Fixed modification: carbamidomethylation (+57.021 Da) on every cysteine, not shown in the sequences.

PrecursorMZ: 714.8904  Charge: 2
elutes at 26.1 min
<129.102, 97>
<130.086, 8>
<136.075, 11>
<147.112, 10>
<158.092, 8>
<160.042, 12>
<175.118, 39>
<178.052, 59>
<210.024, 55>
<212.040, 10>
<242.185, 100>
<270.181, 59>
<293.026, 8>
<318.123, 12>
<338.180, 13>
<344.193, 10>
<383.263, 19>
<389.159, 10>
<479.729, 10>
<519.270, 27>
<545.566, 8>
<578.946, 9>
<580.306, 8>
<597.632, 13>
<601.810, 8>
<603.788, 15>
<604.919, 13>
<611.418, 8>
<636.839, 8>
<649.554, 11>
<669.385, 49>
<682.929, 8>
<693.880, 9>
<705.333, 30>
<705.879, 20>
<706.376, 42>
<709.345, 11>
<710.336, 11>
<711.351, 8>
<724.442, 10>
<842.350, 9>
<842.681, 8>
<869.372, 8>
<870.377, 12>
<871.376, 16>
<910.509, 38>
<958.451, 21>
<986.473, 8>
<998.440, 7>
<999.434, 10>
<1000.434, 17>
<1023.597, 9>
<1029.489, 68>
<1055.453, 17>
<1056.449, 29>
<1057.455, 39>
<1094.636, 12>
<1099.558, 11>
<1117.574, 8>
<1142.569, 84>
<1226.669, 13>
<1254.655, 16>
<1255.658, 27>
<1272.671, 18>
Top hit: (+43.01)-ILIANRGEIACR
Posterior probability: 75%
Not ruled out: another sequence or form, probability 25%
Fragment ions: 242.185 (a(2)); 129.102 (a(1)); 1142.569 (y(10)-NH3); 1029.489 (y(9)-NH3); 270.181 (b(2)); 706.376 (precursor-NH3^2+); 175.118 (y(1)); 910.509 (b(8)); 705.333 (y(6)); 519.270 (y(4)); 1255.658 (y(11)-NH3); 958.451 (y(8)-NH3); 705.879 (precursor-H2O^2+); 383.263 (b(3)); 1272.671 (y(11)); 1254.655 (b(11)); 1226.669 (a(11)); 1094.636 (b(10)); 318.123 (y(2)-NH3); 479.729 (y(8)-NH3^2+); 724.442 (b(6)); 389.159 (y(3)-NH3); 1023.597 (b(9)); 636.839 (y(11)^2+); 580.306 (y(10)^2+); 158.092 (y(1)-NH3)

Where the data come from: Species: Mus musculus. Conditions of this sample: material: keratinocytes; genotype: Cre-inducible TurboID-MAP3K1 transgenic. Proteolytic enzyme: trypsin. Tandem mass spectra were obtained on Orbitrap Eclipse by means of HCD fragmentation.